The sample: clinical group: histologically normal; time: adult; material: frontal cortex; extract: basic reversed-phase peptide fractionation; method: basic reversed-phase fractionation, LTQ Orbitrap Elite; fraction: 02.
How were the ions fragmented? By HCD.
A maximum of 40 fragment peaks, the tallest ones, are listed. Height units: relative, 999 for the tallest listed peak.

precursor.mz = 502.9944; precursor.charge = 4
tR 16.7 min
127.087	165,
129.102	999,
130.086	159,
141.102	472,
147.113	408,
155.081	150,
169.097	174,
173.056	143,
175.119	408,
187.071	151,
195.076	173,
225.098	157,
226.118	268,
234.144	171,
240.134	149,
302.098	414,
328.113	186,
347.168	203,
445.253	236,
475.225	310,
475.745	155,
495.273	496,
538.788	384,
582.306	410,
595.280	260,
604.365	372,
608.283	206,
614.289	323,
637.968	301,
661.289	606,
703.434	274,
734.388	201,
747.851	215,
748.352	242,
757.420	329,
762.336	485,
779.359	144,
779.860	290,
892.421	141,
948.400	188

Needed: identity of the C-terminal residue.
The residue is arginine (R).

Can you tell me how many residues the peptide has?
20 residues.

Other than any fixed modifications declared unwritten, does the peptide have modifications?
No.

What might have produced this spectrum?
#1 PAGPQGPRGDKGETGEQGDR (0.90)

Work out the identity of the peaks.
{"141.102": "a(2)", "169.097": "b(2)", "175.119": "y(1)", "226.118": "b(3)", "347.168": "y(3)", "475.225": "y(4)", "595.280": "y(17)+++", "614.289": "y(18)+++", "637.968": "y(19)+++", "661.289": "y(6)", "762.336": "y(7)", "779.860": "y(15)++", "892.421": "y(17)++", "948.400": "y(9)"}